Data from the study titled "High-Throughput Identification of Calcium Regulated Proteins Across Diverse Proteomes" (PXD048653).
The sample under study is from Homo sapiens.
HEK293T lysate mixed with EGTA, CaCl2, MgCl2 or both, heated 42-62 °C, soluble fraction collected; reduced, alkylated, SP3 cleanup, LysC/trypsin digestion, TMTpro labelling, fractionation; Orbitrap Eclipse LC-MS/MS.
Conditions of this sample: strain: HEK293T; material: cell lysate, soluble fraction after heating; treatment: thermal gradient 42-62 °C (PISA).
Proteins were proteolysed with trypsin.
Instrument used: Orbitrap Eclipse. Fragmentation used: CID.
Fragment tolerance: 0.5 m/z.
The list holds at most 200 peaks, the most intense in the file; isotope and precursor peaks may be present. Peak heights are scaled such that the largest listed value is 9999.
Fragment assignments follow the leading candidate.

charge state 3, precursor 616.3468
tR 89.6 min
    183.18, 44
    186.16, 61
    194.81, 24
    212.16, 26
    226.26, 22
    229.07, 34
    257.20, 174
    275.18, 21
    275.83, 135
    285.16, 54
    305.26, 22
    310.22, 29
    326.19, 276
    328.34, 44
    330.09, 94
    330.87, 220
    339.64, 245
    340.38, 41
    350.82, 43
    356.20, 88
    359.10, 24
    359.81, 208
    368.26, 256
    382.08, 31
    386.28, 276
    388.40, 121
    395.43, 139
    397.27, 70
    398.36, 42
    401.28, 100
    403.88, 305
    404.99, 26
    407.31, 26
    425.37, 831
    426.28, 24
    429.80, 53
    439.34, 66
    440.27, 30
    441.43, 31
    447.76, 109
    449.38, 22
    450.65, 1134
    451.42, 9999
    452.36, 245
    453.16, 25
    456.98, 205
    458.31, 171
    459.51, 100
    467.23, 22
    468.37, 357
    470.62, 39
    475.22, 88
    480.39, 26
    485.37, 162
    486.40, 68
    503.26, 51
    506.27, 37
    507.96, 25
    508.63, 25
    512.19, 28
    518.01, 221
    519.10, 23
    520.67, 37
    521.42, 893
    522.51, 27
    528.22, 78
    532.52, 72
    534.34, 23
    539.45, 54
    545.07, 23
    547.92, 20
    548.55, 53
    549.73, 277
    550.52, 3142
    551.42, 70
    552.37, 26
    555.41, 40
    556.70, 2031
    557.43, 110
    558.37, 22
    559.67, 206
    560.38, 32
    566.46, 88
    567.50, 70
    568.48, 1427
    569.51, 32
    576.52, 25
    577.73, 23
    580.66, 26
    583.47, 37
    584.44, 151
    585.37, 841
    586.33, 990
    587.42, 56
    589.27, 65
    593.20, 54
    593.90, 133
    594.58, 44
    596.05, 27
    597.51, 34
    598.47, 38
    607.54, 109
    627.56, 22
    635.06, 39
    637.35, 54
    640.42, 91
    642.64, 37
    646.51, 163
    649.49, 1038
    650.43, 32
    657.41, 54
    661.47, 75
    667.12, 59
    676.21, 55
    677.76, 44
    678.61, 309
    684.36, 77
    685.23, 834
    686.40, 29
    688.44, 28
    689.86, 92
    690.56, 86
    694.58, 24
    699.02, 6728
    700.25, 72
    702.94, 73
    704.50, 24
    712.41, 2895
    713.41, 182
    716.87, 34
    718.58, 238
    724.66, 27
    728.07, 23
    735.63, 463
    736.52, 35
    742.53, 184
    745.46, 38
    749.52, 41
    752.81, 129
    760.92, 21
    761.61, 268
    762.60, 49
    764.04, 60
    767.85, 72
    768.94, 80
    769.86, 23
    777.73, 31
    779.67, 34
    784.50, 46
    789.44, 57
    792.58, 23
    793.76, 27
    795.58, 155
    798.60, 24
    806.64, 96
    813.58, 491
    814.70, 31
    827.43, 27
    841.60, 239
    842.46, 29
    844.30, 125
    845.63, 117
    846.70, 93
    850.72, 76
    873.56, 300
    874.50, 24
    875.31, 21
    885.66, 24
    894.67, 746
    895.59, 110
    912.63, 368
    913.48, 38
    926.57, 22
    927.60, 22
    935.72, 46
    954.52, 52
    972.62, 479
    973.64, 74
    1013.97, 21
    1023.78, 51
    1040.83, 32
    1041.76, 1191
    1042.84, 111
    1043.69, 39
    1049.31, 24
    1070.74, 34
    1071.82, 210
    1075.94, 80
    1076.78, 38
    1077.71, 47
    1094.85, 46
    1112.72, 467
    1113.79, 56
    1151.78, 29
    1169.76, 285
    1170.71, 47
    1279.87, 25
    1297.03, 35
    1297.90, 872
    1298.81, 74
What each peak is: 451.42 is y1; 550.52 is y2; 678.61 is y3; 735.63 is y4; 403.88 is y5(2+); 468.37 is y6(2+); 518.01 is y7(2+); 568.48 is y8(2+); 761.61 is y12(2+); 326.19 is b3; 425.37 is b4; 813.58 is b8; 912.63 is b9; 456.98 is b9(2+); 1041.76 is b10; 521.42 is b10(2+); 1112.72 is b11; 556.70 is b11(2+); 1169.76 is b12; 1297.90 is b13; 649.49 is b13(2+); 699.02 is b14(2+); 718.58 is y4-NH3; 559.67 is y8-H2O(2+); 894.67 is b9-H2O; 585.37 is b12(2+) or a6; 426.28 is b4 iso1; 452.36 is y1 iso1; 551.42 is y2 iso1; 736.52 is y4 iso1; 814.70 is b8 iso1; 895.59 is b9-H2O iso1; 913.48 is b9 iso1; 1042.84 is b10 iso1; 1113.79 is b11 iso1; 1170.71 is b12 iso1; 1298.81 is b13 iso1
Sequence: DPIVMGVTVEAGQVK(+304.21) (prob. 99%)
Modified residues: a TMTpro tag on K15
Calculated mass: 1846.0195 Da
Error: -0.5 ppm
Explained intensity: 68%
Bonds covered: 10 of 14
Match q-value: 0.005
Order not shown by the fragments: D1-I3, M5-V7